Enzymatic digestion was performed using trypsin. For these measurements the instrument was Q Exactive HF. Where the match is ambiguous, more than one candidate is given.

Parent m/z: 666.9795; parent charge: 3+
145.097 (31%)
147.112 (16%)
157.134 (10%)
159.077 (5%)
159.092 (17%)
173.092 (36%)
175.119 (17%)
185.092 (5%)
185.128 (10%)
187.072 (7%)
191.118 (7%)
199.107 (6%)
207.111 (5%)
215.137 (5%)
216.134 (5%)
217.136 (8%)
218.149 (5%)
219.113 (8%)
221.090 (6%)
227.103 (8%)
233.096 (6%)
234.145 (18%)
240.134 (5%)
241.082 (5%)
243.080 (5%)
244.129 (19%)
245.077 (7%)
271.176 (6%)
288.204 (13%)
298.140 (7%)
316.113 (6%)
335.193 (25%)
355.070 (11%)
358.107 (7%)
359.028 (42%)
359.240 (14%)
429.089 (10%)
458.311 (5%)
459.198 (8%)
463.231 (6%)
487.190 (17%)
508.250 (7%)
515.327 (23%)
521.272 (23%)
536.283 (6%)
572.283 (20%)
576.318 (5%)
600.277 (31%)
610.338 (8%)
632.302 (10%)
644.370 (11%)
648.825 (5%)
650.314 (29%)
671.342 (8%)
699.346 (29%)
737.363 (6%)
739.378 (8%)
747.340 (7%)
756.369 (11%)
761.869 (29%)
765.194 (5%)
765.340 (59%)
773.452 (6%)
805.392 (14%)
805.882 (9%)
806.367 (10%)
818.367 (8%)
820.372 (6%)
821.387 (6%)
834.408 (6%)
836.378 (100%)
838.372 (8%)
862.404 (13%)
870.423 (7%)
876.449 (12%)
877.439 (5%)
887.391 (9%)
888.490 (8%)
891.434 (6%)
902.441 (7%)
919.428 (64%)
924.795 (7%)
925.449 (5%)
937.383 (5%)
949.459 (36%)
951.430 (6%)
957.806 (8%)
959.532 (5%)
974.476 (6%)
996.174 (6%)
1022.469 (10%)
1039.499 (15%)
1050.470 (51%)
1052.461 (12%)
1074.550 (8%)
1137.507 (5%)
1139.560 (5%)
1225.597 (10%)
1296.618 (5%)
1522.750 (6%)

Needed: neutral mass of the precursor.
1997.917 Da, which is the difference m/z − 1.00728 multiplied by 3.

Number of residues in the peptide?
It contains 17 residues.

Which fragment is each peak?
147.112 = y1; 234.145 = y2; 335.193 = y3; 521.272 = y4; 650.314 = y5; 765.340 = y6; 836.378 = y7; 949.459 = y8; 487.190 = b4; 600.277 = b5; 699.346 = b6; 862.404 = b7; 919.428 = b8; 1050.470 = b9; 216.134 = y2-H2O; 159.092 = y3-H2O^2; 632.302 = y5-H2O; 818.367 = y7-H2O; 207.111 = a2; 459.198 = a4; 572.283 = a5; 834.408 = a7; 891.434 = a8; 1022.469 = a9; 157.134 = internal-LA-CO; 159.077 = internal-AD-CO; 185.128 = internal-LA; 187.072 = internal-AD; 221.090 = internal-YG; 245.077 = internal-DE; 316.113 = internal-ADE

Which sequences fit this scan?
1. YADHIVYGMLADEWTSK | 0.99

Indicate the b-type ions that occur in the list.
b4, b5, b6, b7, b8 and b9.

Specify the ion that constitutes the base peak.
It is y7 at m/z 836.378: the last 7 residues (ADEWTSK), charge 1+.

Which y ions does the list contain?
y1, y2, y3, y4, y5, y6, y7 and y8.

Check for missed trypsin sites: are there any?
Missed sites: 0.